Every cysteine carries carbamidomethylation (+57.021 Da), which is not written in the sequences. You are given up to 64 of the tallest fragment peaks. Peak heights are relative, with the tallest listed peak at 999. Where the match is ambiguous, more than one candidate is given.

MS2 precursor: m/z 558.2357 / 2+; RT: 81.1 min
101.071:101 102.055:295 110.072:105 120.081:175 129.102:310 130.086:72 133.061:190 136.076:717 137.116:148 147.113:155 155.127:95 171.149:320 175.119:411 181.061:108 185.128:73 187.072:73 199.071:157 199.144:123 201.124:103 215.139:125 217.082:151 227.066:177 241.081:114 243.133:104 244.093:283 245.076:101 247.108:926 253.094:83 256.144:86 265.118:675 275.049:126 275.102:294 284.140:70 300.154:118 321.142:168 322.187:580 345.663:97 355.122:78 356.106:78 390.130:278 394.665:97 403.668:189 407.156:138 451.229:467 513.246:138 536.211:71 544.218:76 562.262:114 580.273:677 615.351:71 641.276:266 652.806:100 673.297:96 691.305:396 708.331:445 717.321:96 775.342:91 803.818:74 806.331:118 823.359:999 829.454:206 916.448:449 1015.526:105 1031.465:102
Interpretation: EYDQEEFR (almost certain, 99%)
Modifications: none; Chemical formula: C48H66N12O19; Calculated monoisotopic mass: 1114.4567 Da; Precursor mass error: +0.1 ppm; Explained intensity: 53%; Backbone bonds with an ion: 6 of 7; Protein's organism: Homo sapiens; Measured neutral mass: 1114.457 Da
Explained peaks: immonium Q at 101.071 | a1 at 102.055 | immonium F at 120.081 | immonium Y at 136.076 | y1 at 175.119 | internal DQ at 244.093 | a2 at 265.118 | b2-H2O at 275.102 | y2 at 322.187 | y5-H2O^2 at 345.663 | b3-H2O at 390.130 | y6-NH3^2 at 403.668 | internal YDQ at 407.156 | y3 at 451.229 | y4-H2O at 562.262 | y4 at 580.273 | y5-NH3 at 691.305 | y5 at 708.331 | y6-NH3 at 806.331 | y6 at 823.359

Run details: The sample was sourced from Homo sapiens. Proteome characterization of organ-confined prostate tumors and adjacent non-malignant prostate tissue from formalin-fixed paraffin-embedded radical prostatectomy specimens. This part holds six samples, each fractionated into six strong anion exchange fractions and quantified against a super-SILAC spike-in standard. Conditions of this sample: material: prostate tissue, FFPE radical prostatectomy; extract: whole cell protein extract, FASP digest; method: super-SILAC spike-in, SAX fractionation, Q Exactive. Digested with trypsin. Fragmentation: HCD.